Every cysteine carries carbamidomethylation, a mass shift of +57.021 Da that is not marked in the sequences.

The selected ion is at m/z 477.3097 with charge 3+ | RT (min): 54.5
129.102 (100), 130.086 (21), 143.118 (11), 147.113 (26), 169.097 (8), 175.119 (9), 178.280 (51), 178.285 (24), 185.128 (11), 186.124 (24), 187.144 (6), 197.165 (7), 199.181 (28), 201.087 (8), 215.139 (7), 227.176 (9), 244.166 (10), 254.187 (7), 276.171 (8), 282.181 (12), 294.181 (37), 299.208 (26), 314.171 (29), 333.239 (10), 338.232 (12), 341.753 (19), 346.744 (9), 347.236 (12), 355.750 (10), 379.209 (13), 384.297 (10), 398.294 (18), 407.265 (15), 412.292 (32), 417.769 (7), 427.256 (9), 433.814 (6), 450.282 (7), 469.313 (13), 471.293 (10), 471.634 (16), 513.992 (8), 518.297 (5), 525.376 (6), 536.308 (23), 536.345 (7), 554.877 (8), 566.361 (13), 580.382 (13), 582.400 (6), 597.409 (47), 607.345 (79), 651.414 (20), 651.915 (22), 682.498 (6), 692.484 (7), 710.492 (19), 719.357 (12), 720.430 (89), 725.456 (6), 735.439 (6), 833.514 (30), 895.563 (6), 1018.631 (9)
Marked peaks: y1 at 147.113 | y2 at 294.181 | y3 at 407.265 | y4 at 536.308 | y5 at 607.345 | y6 at 720.430 | y7 at 833.514 | y9 at 1018.631 | y10^2+ at 566.361 | y12^2+ at 651.414 | b2 at 186.124 | b3 at 299.208 | b4 at 412.292 | b5 at 469.313 | b6 at 597.409 | b7 at 710.492 | b7^2+ at 355.750 | y1-H2O at 129.102 | y1-NH3 at 130.086 | y2-H2O at 276.171 | y4-H2O at 518.297 | b2-NH3 at 169.097 | b3-NH3 at 282.181 | b6-NH3 at 580.382 | b7-H2O at 692.484 | b7-H2O^2+ at 346.744 | b7-NH3^2+ at 347.236 | a4 at 384.297 | a7 at 682.498 | precursor-NH3^3+ at 471.634 | int. IA at 185.128 | int. IL-CO at 199.181 | int. AE at 201.087 | int. IL at 227.176 | int. IAE at 314.171 | int. IIAE at 427.256 | y12^2+ 13C at 651.915
Potential peptides:
  KGILGKIIAEIFK	99%
Elemental formula: C69H120N16O16
Calculated monoisotopic mass: 1428.9068 Da
Mass error: +0.3 ppm
Matched intensity: 74%
Neutral mass: 1428.907 Da

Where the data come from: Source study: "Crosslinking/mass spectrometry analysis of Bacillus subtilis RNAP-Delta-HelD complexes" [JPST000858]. Crosslinking mass spectrometry was used to probe how binding of the delta subunit and HelD reshapes Bacillus subtilis RNA polymerase. RNAP purified from a helD/rpoE deletion strain was assembled alone, with delta, with HelD, or with both. Each complex was crosslinked with sulfo-SDA and analysed unfractionated and as size-exclusion fractions enriched for crosslinked peptides. Recorded for this sample: organism: Bacillus subtilis; material: purified RNA polymerase complex; genotype: RNAP from helD and rpoE (delta) deletion strain; treatment: none (RNAP alone); extract: SEC-enriched crosslinked peptides; fraction: SEC fraction 8. Enzymatic digestion was performed using trypsin. The instrument used was Orbitrap Fusion Lumos.